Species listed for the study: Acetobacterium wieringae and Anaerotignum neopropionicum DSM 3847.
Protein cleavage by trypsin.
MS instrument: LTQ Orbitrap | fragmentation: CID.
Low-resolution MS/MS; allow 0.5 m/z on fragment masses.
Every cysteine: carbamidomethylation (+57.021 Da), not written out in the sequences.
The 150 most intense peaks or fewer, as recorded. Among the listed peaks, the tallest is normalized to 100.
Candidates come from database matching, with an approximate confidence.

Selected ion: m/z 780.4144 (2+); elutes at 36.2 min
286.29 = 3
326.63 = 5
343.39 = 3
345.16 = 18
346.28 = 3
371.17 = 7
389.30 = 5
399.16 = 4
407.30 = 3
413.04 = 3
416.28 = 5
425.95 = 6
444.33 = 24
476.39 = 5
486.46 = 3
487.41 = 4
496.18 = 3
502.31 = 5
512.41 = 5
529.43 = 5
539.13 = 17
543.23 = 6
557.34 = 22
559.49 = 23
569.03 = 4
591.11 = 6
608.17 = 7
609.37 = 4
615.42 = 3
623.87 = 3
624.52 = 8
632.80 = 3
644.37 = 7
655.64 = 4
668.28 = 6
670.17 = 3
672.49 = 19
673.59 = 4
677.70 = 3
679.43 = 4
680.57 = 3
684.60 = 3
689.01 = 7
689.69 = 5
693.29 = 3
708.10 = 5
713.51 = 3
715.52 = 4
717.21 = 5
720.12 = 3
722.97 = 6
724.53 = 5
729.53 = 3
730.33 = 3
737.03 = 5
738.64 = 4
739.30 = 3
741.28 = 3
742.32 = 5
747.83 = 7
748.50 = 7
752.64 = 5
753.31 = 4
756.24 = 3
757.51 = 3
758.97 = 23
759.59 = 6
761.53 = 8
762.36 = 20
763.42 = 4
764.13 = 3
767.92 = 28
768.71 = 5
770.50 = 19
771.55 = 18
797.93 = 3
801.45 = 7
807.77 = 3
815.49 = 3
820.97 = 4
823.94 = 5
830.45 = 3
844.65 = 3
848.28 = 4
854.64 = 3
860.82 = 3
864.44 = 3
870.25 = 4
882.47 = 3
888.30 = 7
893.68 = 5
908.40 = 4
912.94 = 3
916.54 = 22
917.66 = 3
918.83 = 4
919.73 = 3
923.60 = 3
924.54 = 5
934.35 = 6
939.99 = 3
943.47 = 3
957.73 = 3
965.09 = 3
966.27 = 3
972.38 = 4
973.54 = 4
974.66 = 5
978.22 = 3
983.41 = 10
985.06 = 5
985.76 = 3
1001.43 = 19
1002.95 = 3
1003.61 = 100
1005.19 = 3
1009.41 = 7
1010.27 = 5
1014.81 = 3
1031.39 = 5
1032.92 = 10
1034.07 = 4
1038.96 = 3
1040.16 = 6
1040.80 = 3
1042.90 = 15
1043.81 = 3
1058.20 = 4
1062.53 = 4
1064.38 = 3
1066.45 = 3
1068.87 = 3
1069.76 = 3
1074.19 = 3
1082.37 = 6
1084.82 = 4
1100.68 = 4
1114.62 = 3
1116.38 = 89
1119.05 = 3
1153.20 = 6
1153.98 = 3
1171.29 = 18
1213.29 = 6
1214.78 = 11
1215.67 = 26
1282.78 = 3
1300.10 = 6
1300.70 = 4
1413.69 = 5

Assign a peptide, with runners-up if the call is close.
TGGEVISDELGLELK
Est. probability: 99%

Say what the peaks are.
y_9	1003.61
y_10	1116.38
y_11	1215.67
b_5	444.33
y_5	559.49
y_8	916.54
b_6	557.34
y_6	672.49
b_10	1001.43
b_4	345.16
b_6-18	539.13
b_10-18	983.41
b_7	644.37
y_7	801.45
b_14	1413.69
y_3	389.30
a_5	416.28
b_13	1300.70
y_6 isotope	673.59
y_8 isotope	917.66

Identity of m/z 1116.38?
m/z 1116.38 is identified as y_10, representing the last 10 residues (ISDELGLELK), charge 1+.

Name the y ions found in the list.
y3, y5, y6, y7, y8, y9, y10 and y11.

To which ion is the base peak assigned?
m/z 1003.61 corresponds to y_9, i.e. the last 9 residues (SDELGLELK), charge 1+.

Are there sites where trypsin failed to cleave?
Missed sites: 0.